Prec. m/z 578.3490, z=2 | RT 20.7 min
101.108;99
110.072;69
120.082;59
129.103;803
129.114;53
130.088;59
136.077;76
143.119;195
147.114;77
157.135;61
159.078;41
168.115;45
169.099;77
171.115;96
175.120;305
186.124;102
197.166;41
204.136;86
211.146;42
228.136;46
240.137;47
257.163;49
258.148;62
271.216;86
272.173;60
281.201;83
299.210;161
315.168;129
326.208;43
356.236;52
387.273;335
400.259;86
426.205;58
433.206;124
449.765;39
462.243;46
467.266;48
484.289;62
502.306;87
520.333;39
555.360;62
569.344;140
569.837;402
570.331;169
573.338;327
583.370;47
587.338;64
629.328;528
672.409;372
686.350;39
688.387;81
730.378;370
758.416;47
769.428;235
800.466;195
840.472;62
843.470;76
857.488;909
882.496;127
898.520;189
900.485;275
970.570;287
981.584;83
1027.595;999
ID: KGIGQVADIVR [99%]
Modified residues: none | Chemical formula: C50H90N16O15 | Calculated monoisotopic mass: 1154.6772 Da | Precursor error: +5.4 ppm | Measured neutral mass: 1154.683 Da | Residues whose order the peaks leave open: none
Interpreted peaks:
a(1): 101.108
Imm-R: 129.114
internal GI-CO: 143.119
b(2)-H2O: 168.115
b(2)-NH3: 169.099
internal GI: 171.115
y(1): 175.120
b(2): 186.124
internal QV: 228.136
y(2)-NH3: 257.163
a(3): 271.216
b(3)-H2O: 281.201
b(3): 299.210
b(4): 356.236
y(3): 387.273
b(5)-NH3: 467.266
b(5): 484.289
y(4): 502.306
a(6): 555.360
precursor-H2O 2+: 569.344
precursor-NH3 2+: 569.837
y(5): 573.338
b(6): 583.370
y(6): 672.409
b(8): 769.428
y(7): 800.466
y(8)-NH3: 840.472
y(8): 857.488
b(9): 882.496
y(9): 970.570
b(10): 981.584
y(10): 1027.595
Probable second peptide in the scan: SGLGLTPVNDGK, charge 2, m/z 579.31; its peaks: y(1) 147.114, y(2) 204.136, b(3) 258.148, b(4) 315.168, y(4) 433.206, y(6) 629.328, y(7) 730.378, y(9) 900.485

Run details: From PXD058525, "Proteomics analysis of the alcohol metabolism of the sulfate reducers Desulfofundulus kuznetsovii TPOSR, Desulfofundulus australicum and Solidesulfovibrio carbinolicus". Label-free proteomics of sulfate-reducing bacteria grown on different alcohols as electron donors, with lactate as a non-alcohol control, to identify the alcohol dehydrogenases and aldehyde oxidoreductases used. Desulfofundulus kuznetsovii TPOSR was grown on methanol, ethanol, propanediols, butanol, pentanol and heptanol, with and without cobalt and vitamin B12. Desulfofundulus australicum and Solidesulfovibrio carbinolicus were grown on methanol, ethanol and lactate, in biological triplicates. Conditions of this sample: material: cells; genotype: wild type; treatment: electron donor: methanol; dose: 20 mM; medium: sulfate basal medium with cobalt and vitamin B12; time: mid-exponential phase. Cleavage enzyme: trypsin. For these measurements the instrument was Orbitrap Exploris 480 and fragmentation was done by HCD.